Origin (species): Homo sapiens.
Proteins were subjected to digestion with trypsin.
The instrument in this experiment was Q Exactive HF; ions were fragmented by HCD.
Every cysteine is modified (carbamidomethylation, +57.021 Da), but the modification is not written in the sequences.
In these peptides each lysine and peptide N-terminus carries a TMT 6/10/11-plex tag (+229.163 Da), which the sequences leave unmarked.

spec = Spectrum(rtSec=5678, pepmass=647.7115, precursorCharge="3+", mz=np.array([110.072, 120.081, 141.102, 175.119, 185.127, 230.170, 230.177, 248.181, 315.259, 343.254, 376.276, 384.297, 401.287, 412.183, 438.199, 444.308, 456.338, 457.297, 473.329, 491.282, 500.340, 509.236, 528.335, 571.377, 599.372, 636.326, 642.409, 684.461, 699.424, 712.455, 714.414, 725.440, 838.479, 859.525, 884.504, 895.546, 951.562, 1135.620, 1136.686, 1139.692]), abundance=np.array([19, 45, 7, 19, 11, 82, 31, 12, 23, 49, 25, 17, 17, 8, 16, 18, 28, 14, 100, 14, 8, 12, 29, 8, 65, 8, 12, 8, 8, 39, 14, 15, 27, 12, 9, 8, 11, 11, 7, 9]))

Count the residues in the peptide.
Residues: 14.

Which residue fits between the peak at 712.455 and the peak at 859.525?
Peak-to-peak difference 147.070; matches phenylalanine (F), residue mass 147.068.

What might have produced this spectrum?
INAAIFTPPAQDPK
Probability correct: 99%

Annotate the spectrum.
120.081 -> F immonium, 185.127 -> int(AI), 230.170 -> intact tag, 315.259 -> a(1), 343.254 -> b(1), 376.276 -> y(1), 412.183 -> int(PAQD), 457.297 -> b(2), 473.329 -> y(2), 491.282 -> y(7)++, 500.340 -> a(3), 509.236 -> int(PPAQD), 528.335 -> b(3), 571.377 -> a(4), 599.372 -> b(4), 684.461 -> a(5), 712.455 -> b(5), 859.525 -> b(6), 884.504 -> y(6)

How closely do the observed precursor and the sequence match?
m/z (calc) = 647.7118; error = -0.5 ppm.

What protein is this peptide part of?
Unconventional myosin-VIIb (MYO7B, Q6PIF6), residues 414 to 427.

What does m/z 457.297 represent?
Identity of m/z 457.297: b(2) - the first 2 residues (IN), charge 1+.

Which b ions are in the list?
b1, b2, b3, b4, b5 and b6.